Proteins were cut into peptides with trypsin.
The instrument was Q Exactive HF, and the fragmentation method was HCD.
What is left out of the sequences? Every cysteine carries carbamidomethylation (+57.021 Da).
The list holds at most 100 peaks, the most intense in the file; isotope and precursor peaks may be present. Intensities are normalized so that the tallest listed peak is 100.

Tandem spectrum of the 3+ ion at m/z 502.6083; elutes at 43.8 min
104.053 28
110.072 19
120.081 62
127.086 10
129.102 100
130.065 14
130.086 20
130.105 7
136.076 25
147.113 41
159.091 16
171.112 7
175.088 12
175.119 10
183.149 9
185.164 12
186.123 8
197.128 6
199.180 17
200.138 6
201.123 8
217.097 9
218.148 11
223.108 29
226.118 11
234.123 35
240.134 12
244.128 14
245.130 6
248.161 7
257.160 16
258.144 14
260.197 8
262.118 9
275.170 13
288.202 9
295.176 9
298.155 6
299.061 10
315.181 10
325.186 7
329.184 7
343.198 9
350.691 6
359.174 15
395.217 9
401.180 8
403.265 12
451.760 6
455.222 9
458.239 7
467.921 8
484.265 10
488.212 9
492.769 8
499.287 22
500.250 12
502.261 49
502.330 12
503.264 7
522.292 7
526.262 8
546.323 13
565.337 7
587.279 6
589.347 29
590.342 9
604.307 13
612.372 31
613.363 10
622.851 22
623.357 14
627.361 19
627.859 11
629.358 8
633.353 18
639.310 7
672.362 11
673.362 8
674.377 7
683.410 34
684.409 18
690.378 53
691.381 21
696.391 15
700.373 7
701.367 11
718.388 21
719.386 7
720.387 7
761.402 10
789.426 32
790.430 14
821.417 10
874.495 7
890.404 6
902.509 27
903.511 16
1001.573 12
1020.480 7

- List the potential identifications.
  #1 NFDKVLAEWKQK | 0.99

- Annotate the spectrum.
  y1-18: 129.102
imm(F): 120.081
y1: 147.113
a2: 234.123
y6: 789.426
y4: 589.347
y7: 902.509
y10(2+): 622.851
y5: 718.388
y1-17: 130.086
imm(W): 159.091
y2-18: 257.160
y7 13C: 903.511
y11(2+): 696.391
y10(2+) 13C: 623.357
y2-17: 258.144
y6 13C: 790.430
y2: 275.170
b5: 604.307
y3: 403.265
y8: 1001.573
int(LAEW): 500.250
y5-17: 701.367
b4-17: 488.212
int(DKV): 343.198
b2: 262.118
y4(2+): 295.176
y6(2+): 395.217
y1-18 13C: 130.105
b6-17: 700.373
y9(2+): 565.337
y5 13C: 719.386
b5-17: 587.279
b6-17(2+): 350.691
y7(2+): 451.760

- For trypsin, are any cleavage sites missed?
  2, located after K4 and K10.

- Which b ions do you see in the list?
  b2 and b5.

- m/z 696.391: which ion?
  The peak at m/z 696.391 is the ion y11(2+), which here means the last 11 residues (FDKVLAEWKQK), charge 2+.

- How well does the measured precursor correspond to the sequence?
  The theoretical m/z is 502.6085, which gives an error of -0.5 ppm.